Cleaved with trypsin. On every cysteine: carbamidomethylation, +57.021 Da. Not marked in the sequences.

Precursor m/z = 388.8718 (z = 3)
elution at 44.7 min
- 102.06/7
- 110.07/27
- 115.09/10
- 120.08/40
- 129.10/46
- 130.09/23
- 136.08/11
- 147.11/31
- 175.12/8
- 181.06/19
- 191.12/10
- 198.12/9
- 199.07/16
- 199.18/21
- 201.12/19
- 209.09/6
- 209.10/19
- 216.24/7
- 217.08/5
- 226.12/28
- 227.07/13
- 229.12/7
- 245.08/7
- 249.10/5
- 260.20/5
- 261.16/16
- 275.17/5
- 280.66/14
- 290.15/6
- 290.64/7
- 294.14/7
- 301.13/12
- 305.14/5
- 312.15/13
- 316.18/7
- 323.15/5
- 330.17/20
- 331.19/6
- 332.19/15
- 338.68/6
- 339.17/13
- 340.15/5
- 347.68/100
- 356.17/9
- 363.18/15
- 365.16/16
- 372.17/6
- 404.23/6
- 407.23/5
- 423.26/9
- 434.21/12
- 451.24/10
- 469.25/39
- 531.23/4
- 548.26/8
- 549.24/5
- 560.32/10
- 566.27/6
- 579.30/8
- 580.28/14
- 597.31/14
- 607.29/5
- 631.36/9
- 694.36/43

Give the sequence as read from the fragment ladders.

Taking the precursor at m/z 388.8718 with its charge of 3+, we get a neutral mass of 1163.594 Da.

Start at 19.018 (water plus a proton) and follow the y series from the C-terminus:
y1 147.11: +128.09 = K
y2 261.16: +114.05 = N
y3 332.19: +71.03 = A
y4 469.25: +137.06 = H
y5 597.31: +128.06 = Q
y6 694.36: +97.05 = P
How far from the last y ion to MH+? 470.24 = a gap, left open

Putting the steps together: [470.24]PQHANK. This is not a full sequence.

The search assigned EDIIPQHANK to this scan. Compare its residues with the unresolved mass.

The gap of 470.24 is EDII, calculated 470.238.
The peptide's calculated mass is 1163.593 Da.

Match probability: 0.99
Peak identities:
ion	m/z
y6^2	347.68
y1-H2O	129.10
y6	694.36
y4	469.25
y1	147.11
internal-PQ	226.12
immonium H	110.07
y1-NH3	130.09
a3	330.17
internal-DI-CO	201.12
internal-HA	209.10
y2	261.16
y3	332.19
internal-PQH	363.18
y5	597.31
y5-NH3	580.28
b2-H2O	227.07
y6-NH3^2	339.17
internal-PQHA	434.21
y4-H2O	451.24
internal-PQ-CO	198.12
internal-PQHAN	548.26
a1	102.06
internal-DI	229.12
y5-NH3^2	290.64
b2	245.08
y7^2	404.23
internal-HAN	323.15
a2	217.08
b3-H2O	340.15